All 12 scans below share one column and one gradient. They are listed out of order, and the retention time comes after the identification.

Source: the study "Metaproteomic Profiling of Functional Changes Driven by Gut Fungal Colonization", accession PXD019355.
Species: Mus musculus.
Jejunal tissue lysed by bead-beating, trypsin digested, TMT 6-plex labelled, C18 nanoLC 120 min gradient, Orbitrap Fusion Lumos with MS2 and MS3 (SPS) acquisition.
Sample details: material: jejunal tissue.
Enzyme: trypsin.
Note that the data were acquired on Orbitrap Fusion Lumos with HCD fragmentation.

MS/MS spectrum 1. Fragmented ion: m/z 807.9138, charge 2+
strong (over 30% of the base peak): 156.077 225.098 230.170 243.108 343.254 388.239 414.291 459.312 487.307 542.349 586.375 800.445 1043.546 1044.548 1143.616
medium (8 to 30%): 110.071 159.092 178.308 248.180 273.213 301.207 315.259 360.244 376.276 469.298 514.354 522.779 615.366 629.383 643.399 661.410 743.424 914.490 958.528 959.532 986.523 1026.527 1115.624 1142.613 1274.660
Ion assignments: 156.077 y1 +H, 243.108 y2 +S, 343.254 b1 +[+229.1629]-L, 414.291 b2 +A, 542.349 b3 +Q, 629.383 b4 +S, 743.424 b5 +N, 800.445 b6 +G, 986.523 b7 +W, 1043.546 b8 +G, 1142.613 b9 +V, 225.098 y2-H2O, 1026.527 b8-NH3, 315.259 a1, 514.354 a3, 958.528 a7, 110.071 imm H, 159.092 imm W, 230.170 cleaved tag
Proposed sequence: [+229.1629]-LAQSNGWGVMVSH (firm)
tR = 86.7 min

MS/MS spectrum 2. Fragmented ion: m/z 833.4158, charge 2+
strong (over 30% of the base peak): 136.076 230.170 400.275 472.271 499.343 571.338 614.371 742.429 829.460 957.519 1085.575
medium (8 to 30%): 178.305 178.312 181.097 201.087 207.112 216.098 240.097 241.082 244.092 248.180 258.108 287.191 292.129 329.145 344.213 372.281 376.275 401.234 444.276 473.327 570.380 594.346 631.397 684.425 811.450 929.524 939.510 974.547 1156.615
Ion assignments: 287.191 b1 +[+229.1629]-G, 400.275 b2 +I, 499.343 b3 +V, 614.371 b4 +D, 742.429 b5 +Q, 829.460 b6 +S, 957.519 b7 +Q, 1085.575 b8 +Q, 1156.615 b9 +A, 201.087 y2-H2O, 329.145 y3-H2O, 811.450 b6-H2O, 939.510 b7-H2O, 372.281 a2, 929.524 a7, 216.098 QS internal, 240.097 QE-H2O internal, 244.092 DQ internal, 258.108 QE internal, 292.129 YQ internal, 136.076 imm Y, 230.170 cleaved tag
Proposed sequence: [+229.1629]-GIVDQSQQAYQEA (firm)
tR = 65.9 min

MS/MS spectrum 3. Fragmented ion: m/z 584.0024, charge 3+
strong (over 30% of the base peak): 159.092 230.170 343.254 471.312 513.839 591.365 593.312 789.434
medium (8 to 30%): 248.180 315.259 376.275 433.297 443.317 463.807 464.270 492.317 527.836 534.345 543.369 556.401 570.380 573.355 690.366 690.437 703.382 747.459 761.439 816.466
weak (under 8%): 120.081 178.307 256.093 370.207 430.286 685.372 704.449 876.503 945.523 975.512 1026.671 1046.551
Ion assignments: 376.275 y1 +K[+229.1629], 433.297 y2 +G, 534.345 y3 +T, 591.365 y4 +G, 704.449 y5 +I, 464.270 b2 +[+229.1629]-AY, 593.312 b3 +E, 690.366 b4 +P, 789.434 b5 +V, 975.512 b6 +W, 1046.551 b7 +A, 573.355 y4-H2O, 761.439 a5, 159.092 imm W, 230.170 cleaved tag
Proposed sequence: [+229.1629]-AYEPVWAIGTGK[+229.1629] (firm)
tR = 97.9 min

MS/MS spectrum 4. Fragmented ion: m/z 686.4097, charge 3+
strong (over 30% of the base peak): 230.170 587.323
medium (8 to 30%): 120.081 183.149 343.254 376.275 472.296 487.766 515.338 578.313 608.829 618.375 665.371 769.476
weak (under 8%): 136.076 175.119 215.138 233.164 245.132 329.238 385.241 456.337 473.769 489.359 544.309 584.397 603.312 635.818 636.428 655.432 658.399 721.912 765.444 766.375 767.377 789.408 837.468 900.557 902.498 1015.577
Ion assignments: 376.275 y1 +K[+229.1629], 618.375 y4 +GNA, 765.444 y5 +F, 343.254 b1 +[+229.1629]-L, 456.337 b2 +L, 584.397 b3 +Q, 655.432 b4 +A, 769.476 b5 +N, 120.081 imm F, 230.170 cleaved tag
Proposed sequence: [+229.1629]-LLQANPILEAFGNAK[+229.1629] (good)
tR = 123.2 min

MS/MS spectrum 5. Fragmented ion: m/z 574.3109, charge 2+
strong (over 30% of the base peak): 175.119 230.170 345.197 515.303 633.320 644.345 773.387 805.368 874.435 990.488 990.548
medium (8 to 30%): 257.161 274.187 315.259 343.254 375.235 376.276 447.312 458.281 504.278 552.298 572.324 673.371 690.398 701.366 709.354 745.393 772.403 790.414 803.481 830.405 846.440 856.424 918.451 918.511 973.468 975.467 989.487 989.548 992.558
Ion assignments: 175.119 y1 +R, 274.187 y2 +V, 375.235 y3 +T, 504.278 y4 +E, 633.320 y5 +E, 805.368 y7 +GD, 343.254 b1 +[+229.1629]-L, 515.303 b3 +GD, 644.345 b4 +E, 773.387 b5 +E, 874.435 b6 +T, 257.161 y2-NH3, 856.424 b6-H2O, 315.259 a1, 745.393 a5, 846.440 a6, 230.170 cleaved tag
Proposed sequence: [+229.1629]-LGDEETVR (firm)
tR = 37.3 min

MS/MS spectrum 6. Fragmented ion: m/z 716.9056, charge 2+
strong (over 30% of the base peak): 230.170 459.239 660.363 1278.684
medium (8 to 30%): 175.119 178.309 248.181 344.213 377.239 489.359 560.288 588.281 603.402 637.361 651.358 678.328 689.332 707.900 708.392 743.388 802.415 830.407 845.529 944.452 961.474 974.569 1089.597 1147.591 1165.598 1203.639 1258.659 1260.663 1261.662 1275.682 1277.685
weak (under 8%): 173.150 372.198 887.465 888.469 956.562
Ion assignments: 489.359 y2 +K[+229.1629]L, 603.402 y3 +N, 845.529 y5 +EL, 974.569 y6 +E, 1089.597 y7 +D, 344.213 b1 +[+229.1629]-N, 459.239 b2 +D, 588.281 b3 +E, 830.407 b5 +EL, 944.452 b6 +N, 651.358 b7^2 +K[+229.1629], 956.562 y6-H2O, 560.288 a3, 802.415 a5, 707.900 precursor-H2O^2, 708.392 precursor-NH3^2, 230.170 cleaved tag
Proposed sequence: [+229.1629]-NDEELNK[+229.1629]L (firm)
tR = 62.6 min

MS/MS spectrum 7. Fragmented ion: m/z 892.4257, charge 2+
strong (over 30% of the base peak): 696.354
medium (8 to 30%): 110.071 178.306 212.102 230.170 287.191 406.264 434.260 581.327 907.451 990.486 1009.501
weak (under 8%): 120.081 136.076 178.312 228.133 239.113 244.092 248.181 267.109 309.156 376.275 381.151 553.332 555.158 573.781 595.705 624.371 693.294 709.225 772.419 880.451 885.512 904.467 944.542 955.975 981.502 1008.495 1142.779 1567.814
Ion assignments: 287.191 b1 +[+229.1629]-G, 434.260 b2 +F, 581.327 b3 +F, 696.354 b4 +D, 907.451 b6 +PN, 1008.495 b7 +T, 990.486 b7-H2O, 406.264 a2, 553.332 a3, 212.102 PN internal, 228.133 NL internal, 239.113 TH internal, 244.092 EN internal, 267.109 HE internal, 381.151 HEN internal, 693.294 PNTHEN internal, 110.071 imm H, 120.081 imm F, 136.076 imm Y, 230.170 cleaved tag
Proposed sequence: [+229.1629]-GFFDPNTHENLTY (firm)
tR = 93.0 min

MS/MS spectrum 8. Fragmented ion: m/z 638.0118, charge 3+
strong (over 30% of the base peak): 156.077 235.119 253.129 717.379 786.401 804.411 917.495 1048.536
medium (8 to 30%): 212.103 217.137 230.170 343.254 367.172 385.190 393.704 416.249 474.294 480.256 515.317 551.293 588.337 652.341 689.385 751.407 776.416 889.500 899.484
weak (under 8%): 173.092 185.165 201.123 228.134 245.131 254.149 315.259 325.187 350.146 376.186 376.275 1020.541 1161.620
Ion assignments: 156.077 y1 +H, 253.129 y2 +P, 367.172 y3 +N, 480.256 y4 +L, 551.293 y5 +A, 652.341 y6 +T, 751.407 y7 +V, 343.254 b1 +[+229.1629]-L, 474.294 b2 +M, 588.337 b3 +N, 717.379 b4 +E, 804.411 b5 +S, 917.495 b6 +L, 1048.536 b7 +M, 1161.620 b8 +L, 235.119 y2-H2O, 350.146 y3-NH3, 786.401 b5-H2O, 899.484 b6-H2O, 315.259 a1, 689.385 a4, 776.416 a5, 889.500 a6, 1020.541 a7, 173.092 TA internal, 201.123 SL internal, 212.103 NP internal, 217.137 LM-CO internal, 228.134 LN internal, 245.131 LM internal, 325.187 LNP internal, 230.170 cleaved tag
Proposed sequence: [+229.1629]-LMNESLMLVTALNPH (firm)
tR = 124.3 min

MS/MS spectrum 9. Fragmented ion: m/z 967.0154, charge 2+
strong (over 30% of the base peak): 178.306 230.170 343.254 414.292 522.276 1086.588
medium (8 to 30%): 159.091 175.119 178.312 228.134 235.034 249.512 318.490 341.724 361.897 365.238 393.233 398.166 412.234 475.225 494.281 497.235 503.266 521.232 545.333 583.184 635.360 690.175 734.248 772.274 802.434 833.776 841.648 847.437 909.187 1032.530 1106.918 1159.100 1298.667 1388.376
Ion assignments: 175.119 y1 +R, 475.225 y4 +GNE, 802.434 y7 +ITI, 1086.588 y10 +GQV, 1298.667 y12 +PD, 393.233 b1 +[+229.1629]-Y, 522.276 b2 +E, 635.360 b3 +L, 847.437 b5 +PD, 365.238 a1, 494.281 a2, 398.166 PDGQ internal, 497.235 PDGQV internal, 230.170 cleaved tag
Proposed sequence: [+229.1629]-YELPDGQVITIGNER (firm)
tR = 98.6 min

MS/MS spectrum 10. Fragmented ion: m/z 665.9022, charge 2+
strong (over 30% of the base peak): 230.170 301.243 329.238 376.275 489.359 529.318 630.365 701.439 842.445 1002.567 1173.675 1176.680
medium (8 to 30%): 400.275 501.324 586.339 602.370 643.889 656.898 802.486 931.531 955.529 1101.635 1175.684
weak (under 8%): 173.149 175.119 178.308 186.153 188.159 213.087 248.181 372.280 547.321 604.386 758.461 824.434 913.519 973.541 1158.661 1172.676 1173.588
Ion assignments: 376.275 y1 +K[+229.1629], 489.359 y2 +I, 604.386 y3 +D, 701.439 y4 +P, 802.486 y5 +T, 931.531 y6 +E, 1002.567 y7 +A, 329.238 b1 +[+229.1629]-V, 400.275 b2 +A, 529.318 b3 +E, 630.365 b4 +T, 842.445 b6 +PD, 955.529 b7 +I, 913.519 y6-H2O, 824.434 b6-H2O, 301.243 a1, 372.280 a2, 501.324 a3, 602.370 a4, 656.898 precursor-H2O^2, 213.087 PD internal, 230.170 cleaved tag
Proposed sequence: [+229.1629]-VAETPDIK[+229.1629] (firm)
tR = 58.8 min

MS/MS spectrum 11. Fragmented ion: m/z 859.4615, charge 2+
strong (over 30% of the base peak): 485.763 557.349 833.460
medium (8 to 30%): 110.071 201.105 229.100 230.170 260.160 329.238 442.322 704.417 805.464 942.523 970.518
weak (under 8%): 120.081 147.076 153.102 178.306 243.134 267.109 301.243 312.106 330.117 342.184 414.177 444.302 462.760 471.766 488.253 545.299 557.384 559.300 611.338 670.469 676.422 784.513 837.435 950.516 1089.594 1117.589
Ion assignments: 147.076 y1 +Q, 260.160 y2 +L, 488.253 y4 +PM, 329.238 b1 +[+229.1629]-V, 442.322 b2 +L, 557.349 b3 +D, 704.417 b4 +F, 833.460 b5 +E, 970.518 b6 +H, 485.763 b6^2, 1117.589 b7 +F, 559.300 b7^2, 243.134 y2-NH3, 301.243 a1, 676.422 a4, 805.464 a5, 942.523 a6, 1089.594 a7, 201.105 PM-CO internal, 229.100 PM internal, 267.109 EH internal, 342.184 LPM internal, 414.177 FEH internal, 110.071 imm H, 120.081 imm F, 230.170 cleaved tag
Proposed sequence: [+229.1629]-VLDFEHFLPMLQ (firm)
tR = 130.2 min

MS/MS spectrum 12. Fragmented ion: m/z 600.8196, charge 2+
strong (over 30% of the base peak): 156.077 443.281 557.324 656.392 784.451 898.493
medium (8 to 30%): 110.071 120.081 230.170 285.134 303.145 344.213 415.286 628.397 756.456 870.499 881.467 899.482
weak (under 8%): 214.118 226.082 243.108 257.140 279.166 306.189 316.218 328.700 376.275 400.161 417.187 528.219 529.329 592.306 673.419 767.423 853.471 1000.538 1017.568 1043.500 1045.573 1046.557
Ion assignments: 156.077 y1 +H, 303.145 y2 +F, 417.187 y3 +N, 344.213 b1 +[+229.1629]-N, 443.281 b2 +V, 557.324 b3 +N, 656.392 b4 +V, 784.451 b5 +Q, 898.493 b6 +N, 285.134 y2-H2O, 400.161 y3-NH3, 528.219 y4-NH3, 767.423 b5-NH3, 881.467 b6-NH3, 316.218 a1, 415.286 a2, 529.329 a3, 628.397 a4, 756.456 a5, 870.499 a6, 592.306 precursor-NH3^2, 214.118 VN internal, 243.108 QN internal, 110.071 imm H, 120.081 imm F, 230.170 cleaved tag
Proposed sequence: [+229.1629]-NVNVQNFH (firm)
tR = 46.2 min